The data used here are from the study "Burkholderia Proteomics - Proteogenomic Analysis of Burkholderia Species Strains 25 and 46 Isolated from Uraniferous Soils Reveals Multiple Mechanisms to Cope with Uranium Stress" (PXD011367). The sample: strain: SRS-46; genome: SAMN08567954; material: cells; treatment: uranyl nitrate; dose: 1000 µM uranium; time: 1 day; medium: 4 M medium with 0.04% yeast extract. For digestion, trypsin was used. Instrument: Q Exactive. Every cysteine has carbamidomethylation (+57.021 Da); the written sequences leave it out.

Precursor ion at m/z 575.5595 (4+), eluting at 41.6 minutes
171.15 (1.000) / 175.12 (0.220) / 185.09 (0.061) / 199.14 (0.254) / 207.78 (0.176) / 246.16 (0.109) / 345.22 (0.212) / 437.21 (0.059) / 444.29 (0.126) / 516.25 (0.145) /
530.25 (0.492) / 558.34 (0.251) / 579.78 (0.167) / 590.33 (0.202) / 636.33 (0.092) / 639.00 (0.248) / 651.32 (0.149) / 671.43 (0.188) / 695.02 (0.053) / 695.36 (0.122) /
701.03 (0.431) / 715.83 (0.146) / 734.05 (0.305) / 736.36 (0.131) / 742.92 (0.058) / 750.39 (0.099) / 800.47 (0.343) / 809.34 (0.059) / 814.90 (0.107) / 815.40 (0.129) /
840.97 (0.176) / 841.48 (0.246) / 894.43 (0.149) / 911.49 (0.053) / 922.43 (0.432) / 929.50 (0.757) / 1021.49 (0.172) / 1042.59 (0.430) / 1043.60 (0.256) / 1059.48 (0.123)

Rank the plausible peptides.
VVADDRYTSIHIEELNVVAR - 99%

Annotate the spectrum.
y1 175.12, y2 246.16, y3 345.22, y4 444.29, y5 558.34, y6 671.43, y7 800.47, y8 929.50, y9 1042.59, y10^2 590.33, y16^3 639.00, y18^3 701.03, y19^3 734.05, b2 199.14, b13^2 750.39, b14^2 814.90, y8-H2O 911.49, a2 171.15, b14^2 isotope 815.40

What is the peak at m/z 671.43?
For m/z 671.43, the assignment is y6: the last 6 residues (LNVVAR), charge 1+.

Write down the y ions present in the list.
y1, y2, y3, y4, y5, y6, y7, y8, y9, y10, y16, y18 and y19.